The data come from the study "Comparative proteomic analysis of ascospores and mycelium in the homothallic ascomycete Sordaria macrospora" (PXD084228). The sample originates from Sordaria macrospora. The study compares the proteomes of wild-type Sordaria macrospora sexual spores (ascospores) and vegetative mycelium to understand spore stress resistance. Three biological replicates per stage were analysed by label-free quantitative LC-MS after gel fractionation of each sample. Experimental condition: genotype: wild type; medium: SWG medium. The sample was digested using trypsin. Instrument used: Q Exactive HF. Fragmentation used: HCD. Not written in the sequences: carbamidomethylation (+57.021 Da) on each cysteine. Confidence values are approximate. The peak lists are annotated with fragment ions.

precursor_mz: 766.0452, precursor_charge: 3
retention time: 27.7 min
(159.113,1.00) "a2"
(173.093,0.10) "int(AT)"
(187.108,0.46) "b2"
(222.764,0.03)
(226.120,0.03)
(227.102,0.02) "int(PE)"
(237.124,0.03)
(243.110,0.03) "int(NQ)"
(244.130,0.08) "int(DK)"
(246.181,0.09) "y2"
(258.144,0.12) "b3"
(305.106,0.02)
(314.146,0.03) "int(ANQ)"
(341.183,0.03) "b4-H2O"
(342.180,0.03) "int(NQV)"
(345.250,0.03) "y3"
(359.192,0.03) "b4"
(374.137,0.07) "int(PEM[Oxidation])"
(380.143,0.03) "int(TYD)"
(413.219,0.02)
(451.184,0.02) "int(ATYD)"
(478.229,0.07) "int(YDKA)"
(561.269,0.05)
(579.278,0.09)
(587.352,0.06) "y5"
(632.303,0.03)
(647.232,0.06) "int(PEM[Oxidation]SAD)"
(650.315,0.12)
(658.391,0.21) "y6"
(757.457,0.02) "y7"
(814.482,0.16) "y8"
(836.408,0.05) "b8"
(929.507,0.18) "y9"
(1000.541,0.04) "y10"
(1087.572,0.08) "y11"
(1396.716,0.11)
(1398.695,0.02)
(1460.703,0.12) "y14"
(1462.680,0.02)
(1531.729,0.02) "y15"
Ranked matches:
1. SVATYDKAPEM[Oxidation]SADGVANQVVK - confident
PTMs: oxidation on M11; Molecular formula: C97H158N26O36S; Monoisotopic mass: 2295.1053 Da; Precursor error: +3.7 ppm; Share of listed intensity explained: 85%; Bonds covered: 14 of 21; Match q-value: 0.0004; Protein match: 2,3-bisphosphoglycerate-independent phosphoglycerate mutase (SMACR_03693, A0A8S9A4J1); Residues: 368-389; Organism: Sordaria macrospora; Neutral mass: 2295.114 Da; Order taken from the database: S1-V2, Y5-K7, P9-M11, N18-Q19, V21-K22